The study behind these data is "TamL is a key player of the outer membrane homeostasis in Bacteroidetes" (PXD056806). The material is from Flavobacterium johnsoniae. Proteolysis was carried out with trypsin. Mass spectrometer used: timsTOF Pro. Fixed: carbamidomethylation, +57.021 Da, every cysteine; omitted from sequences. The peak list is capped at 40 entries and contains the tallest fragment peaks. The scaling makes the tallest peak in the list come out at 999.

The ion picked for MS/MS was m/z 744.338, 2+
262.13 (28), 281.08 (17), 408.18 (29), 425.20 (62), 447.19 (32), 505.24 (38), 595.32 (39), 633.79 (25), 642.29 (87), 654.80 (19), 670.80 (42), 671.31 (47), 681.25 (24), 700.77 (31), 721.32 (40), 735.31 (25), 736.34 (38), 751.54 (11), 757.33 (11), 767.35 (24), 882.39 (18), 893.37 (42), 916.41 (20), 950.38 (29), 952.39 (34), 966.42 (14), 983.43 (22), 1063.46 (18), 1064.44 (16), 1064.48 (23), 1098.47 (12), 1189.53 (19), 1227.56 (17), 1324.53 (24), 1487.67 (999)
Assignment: FGGKDTDGDGIYDK [secure, 99%]
PTMs: none; Monoisotopic mass: 1486.6576 Da; Share of listed intensity explained: 81%; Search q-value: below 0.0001; Neutral mass: 1486.661 Da
Explained peaks:
408.18: y3-17
425.20: y3
447.19: b9^2
505.24: b5
595.32: y5
633.79: y12-17^2
642.29: y12^2
670.80: y13^2
721.32: b7
767.35: y7
882.39: y8
893.37: b9
950.38: b10
966.42: y9-17
983.43: y9
1063.46: b11
1098.47: y10
1324.53: b13-17
1487.67: prec